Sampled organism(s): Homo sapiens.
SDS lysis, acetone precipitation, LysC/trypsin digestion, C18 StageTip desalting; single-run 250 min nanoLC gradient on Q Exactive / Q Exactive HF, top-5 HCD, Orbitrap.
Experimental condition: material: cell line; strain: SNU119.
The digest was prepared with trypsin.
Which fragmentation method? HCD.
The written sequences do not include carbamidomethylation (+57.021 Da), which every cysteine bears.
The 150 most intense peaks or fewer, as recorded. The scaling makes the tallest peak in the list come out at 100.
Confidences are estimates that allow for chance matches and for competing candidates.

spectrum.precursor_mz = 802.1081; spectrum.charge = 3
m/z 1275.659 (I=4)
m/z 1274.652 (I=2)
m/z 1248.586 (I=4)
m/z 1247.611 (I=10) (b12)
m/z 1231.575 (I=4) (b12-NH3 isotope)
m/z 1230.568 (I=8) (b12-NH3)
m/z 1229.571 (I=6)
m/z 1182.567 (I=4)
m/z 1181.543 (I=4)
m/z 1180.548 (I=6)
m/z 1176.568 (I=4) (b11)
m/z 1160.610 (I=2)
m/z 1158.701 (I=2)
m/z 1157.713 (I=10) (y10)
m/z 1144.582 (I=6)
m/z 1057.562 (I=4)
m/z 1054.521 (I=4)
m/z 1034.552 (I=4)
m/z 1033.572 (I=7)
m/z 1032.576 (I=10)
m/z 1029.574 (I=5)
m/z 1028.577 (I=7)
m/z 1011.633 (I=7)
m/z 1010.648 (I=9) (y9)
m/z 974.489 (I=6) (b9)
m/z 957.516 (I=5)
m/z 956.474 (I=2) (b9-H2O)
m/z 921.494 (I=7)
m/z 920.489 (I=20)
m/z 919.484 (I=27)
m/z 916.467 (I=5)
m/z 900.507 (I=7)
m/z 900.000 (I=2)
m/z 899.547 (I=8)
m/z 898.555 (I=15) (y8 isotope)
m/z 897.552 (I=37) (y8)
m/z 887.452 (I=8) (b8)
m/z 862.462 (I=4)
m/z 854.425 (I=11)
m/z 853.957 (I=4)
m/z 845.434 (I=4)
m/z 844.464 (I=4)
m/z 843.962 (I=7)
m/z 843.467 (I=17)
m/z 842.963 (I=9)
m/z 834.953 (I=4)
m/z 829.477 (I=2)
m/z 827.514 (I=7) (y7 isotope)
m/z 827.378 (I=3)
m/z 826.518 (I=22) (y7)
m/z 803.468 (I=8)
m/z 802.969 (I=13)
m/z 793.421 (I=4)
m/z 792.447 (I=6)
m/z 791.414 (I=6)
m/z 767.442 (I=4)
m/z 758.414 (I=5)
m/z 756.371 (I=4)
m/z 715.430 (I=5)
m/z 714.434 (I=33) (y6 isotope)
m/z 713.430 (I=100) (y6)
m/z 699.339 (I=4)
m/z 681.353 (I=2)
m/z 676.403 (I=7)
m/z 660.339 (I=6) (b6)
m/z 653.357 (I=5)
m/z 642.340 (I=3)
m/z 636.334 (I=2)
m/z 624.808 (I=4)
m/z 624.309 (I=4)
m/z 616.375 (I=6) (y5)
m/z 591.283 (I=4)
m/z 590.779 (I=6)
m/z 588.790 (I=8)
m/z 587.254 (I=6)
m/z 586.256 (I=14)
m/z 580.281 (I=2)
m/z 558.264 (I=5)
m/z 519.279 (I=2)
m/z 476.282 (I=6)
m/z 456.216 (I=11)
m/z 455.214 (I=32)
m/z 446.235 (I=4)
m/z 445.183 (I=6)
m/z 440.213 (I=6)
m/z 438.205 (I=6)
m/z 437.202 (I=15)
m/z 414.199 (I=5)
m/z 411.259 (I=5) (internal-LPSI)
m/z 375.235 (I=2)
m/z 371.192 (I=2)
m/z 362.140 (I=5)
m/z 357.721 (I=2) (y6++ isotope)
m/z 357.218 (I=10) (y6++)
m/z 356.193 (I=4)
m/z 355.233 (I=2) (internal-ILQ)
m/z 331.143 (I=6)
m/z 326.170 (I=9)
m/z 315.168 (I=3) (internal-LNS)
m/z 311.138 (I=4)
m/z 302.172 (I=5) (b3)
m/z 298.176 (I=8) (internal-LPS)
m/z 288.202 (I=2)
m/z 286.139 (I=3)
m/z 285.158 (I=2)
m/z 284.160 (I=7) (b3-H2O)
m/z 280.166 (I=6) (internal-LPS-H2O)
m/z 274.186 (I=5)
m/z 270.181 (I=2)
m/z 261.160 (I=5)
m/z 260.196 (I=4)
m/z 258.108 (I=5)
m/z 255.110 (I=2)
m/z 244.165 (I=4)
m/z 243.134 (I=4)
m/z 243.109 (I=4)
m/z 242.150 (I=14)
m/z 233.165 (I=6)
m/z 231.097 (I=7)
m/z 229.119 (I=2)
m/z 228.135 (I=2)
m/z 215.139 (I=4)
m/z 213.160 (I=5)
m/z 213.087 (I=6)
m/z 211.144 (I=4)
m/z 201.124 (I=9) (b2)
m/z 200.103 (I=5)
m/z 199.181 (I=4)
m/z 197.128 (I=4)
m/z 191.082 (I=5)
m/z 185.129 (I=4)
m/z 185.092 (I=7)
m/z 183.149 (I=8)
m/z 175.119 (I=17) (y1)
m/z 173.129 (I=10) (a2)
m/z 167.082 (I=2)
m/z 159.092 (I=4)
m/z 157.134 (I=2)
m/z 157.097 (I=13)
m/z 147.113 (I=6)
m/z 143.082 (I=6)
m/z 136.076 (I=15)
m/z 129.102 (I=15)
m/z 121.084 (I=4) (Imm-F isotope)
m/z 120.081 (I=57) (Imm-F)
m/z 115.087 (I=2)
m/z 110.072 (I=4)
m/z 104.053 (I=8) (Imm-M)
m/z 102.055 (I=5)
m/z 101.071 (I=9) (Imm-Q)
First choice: SLTMQVLNSMAAFIALPSILQR
Est. probability: 99%
Close rivals: none in contention
Modified residues: none
Chemical formula: C107H182N28O30S2
Theoretical neutral mass: 2403.3018 Da
Mass error: +0.3 ppm
Explained intensity: 39%
Source protein: Vacuolar protein sorting-associated protein 8 homolog (VPS8, Q8N3P4)
Protein's organism: Homo sapiens
Measured neutral mass: 2403.302 Da
Stretches of unproven order: S1-L2, M4-V6, L7-N8, M10-A11, S18-Q21